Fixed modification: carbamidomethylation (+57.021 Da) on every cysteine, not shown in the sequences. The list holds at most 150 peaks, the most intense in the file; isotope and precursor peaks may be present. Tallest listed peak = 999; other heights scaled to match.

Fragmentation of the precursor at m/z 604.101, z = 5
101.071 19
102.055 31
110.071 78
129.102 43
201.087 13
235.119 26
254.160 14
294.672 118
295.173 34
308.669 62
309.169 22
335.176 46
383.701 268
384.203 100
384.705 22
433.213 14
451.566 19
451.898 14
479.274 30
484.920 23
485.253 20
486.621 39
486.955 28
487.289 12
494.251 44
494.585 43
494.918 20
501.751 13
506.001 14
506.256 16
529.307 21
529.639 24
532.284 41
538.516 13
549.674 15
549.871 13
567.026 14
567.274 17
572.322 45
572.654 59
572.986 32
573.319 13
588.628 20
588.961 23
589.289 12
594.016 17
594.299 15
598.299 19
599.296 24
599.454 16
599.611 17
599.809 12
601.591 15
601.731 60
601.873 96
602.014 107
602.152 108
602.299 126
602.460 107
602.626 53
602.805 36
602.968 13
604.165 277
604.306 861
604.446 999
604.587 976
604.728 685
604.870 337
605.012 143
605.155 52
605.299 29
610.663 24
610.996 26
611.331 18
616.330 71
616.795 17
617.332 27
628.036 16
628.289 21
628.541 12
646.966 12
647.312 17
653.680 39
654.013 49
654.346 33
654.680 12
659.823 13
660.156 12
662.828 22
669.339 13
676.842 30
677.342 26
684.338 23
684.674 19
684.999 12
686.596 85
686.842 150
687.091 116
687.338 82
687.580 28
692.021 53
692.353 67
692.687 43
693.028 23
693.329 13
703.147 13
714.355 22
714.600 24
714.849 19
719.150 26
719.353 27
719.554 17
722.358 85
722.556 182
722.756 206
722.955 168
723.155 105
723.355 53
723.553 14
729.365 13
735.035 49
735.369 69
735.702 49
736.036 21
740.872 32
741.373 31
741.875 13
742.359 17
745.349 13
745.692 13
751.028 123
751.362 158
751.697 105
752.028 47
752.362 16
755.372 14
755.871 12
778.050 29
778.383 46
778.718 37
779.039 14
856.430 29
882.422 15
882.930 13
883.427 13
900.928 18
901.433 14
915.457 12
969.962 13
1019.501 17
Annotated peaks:
| m/z | ion |
|---|---|
| 532.284 | y4 |
| 669.339 | y5 +H |
| 335.176 | y5++ |
| 383.701 | y6++ +P |
| 628.289 | y10++ |
| 201.087 | b2 +AE |
| 742.359 | b6 |
| 616.795 | b10++ |
| 751.028 | b18+++ |
| 714.355 | a6 |
| 101.071 | Q immonium |
| 102.055 | E immonium |
| 110.071 | H immonium |
| 384.203 | y6++ 13C |
| 384.705 | y6++ 13C2 |
| 751.362 | b18+++ 13C |
| 751.697 | b18+++ 13C2 |
| 752.028 | b18+++ 13C3 |
Proposed sequence: AELHYQPQHQYPLRYPNDPHQQTR
Probability: 90%
Modified residues: none | Chemical formula: C134H194N42O39 | Share of listed intensity explained: 11% | Backbone bonds with an ion: 7 of 23 | Order not shown by the fragments: A1-E2, L3-Q6, P7-Q10, Y11-R14, Y15-D18, Q21-R24

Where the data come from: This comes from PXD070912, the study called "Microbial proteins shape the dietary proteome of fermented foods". The sample: material: tempeh; extract: SDS lysate, S-Trap tryptic peptides. Peptides were produced with trypsin as the protease. The spectra come from Orbitrap Exploris 480, and fragmentation was by HCD.